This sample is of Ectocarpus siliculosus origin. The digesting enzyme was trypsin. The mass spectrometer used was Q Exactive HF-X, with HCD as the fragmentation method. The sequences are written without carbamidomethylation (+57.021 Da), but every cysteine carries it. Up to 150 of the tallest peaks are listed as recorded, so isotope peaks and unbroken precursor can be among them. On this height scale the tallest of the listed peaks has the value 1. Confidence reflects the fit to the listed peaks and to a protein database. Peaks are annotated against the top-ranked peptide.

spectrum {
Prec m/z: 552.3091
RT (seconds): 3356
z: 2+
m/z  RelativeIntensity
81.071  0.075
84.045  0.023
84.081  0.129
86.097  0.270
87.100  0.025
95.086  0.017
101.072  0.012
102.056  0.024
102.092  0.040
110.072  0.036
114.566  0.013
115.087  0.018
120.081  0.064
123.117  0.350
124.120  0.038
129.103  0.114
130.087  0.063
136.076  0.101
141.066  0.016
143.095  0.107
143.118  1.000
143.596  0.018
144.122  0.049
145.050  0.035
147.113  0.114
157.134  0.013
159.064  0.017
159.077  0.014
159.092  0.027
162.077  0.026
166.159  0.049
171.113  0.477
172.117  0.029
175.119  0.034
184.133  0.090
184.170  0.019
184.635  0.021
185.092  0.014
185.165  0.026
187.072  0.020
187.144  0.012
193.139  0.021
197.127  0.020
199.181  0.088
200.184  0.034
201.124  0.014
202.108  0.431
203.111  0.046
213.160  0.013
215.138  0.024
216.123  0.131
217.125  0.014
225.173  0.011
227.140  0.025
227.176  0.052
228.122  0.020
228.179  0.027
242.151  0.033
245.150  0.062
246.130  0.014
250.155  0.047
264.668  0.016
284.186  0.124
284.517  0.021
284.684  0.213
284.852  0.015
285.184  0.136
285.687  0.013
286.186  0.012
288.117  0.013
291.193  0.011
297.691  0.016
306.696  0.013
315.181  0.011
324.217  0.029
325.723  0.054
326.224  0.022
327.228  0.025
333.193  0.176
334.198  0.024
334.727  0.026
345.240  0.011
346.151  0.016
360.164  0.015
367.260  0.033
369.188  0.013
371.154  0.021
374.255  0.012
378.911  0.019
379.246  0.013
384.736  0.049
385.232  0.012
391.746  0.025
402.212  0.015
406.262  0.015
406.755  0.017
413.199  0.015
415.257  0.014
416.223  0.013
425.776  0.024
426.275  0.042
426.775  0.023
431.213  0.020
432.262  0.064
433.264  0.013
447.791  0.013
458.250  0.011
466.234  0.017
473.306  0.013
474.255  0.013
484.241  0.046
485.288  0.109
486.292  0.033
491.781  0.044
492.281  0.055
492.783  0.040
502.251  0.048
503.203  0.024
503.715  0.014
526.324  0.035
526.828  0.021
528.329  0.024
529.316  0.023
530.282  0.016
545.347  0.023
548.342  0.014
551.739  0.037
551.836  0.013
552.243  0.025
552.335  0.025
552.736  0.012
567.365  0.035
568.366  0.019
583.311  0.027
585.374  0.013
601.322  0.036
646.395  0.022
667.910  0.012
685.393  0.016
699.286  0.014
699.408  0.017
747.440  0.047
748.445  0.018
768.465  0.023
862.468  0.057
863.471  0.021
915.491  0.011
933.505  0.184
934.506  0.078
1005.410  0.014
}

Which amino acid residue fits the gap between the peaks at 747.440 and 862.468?
The peaks are 115.028 apart, matching aspartate (D) with residue mass 115.027.

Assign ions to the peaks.
143.118 a2, 171.113 b2, 86.097 Imm-L/I, 933.505 y8, 333.193 y2, 84.081 Imm-K-NH3, 147.113 y1, 129.103 y1-H2O, 934.506 y8 isotope, 432.262 y3, 130.087 y1-NH3, 862.468 y7, 144.122 a2 isotope, 747.440 y6, 242.151 b3, 172.117 b2 isotope, 159.092 Imm-W, 87.100 Imm-L/I isotope, 334.198 y2 isotope, 545.347 y4, 646.395 y5, 863.471 y7 isotope, 431.213 int DTTL, 748.445 y6 isotope, 415.257 int TTLV, 433.264 y3 isotope, 458.250 y8-H2O++, 915.491 y8-H2O, 315.181 y2-H2O

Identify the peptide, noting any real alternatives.
AVADTTLVWK
Conf.: 0.99

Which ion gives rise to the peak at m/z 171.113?
At m/z 171.113 the ion is b2, which denotes the first 2 residues (AV), charge 1+.